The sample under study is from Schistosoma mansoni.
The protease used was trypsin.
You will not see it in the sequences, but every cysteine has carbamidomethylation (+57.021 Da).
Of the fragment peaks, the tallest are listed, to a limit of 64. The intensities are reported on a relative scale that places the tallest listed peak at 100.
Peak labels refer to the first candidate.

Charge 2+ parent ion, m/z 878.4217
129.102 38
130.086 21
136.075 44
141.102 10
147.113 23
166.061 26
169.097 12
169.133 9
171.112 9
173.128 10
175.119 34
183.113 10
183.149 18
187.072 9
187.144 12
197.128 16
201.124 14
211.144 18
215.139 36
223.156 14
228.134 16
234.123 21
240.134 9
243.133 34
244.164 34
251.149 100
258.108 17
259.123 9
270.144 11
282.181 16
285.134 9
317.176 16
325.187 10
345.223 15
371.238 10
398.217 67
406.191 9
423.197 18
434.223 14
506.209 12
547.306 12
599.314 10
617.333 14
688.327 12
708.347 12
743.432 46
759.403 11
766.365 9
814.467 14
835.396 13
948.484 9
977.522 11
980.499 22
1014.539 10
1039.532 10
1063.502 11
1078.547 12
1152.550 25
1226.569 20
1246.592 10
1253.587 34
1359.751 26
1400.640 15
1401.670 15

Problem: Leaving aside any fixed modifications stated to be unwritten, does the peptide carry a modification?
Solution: No.

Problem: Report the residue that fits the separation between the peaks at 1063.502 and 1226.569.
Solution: They sit 163.067 apart, and that matches tyrosine (Y) (residue mass 163.063).

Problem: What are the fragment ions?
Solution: y1 +K (147.113); y2 +P (244.164); y6 (688.327); y7 +F (835.396); y8 +L (948.484); y9 +D (1063.502); y10 +Y (1226.569); b2 +IE (243.133); y1-H2O (129.102); y1-NH3 (130.086); a2 (215.139); imm. Y (136.075)

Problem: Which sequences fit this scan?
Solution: IESSIYDLFNNTDPK
Probability: 99%
Further peaks fit a co-eluting peptide: IHFPLATYAPVISAEK (2+, m/z 878.99): b2 (251.149); b3 (398.217); y4 (434.223); y5 (547.306); y7 (743.432); y8 (814.467); b9 (1014.539); y13 (1359.751)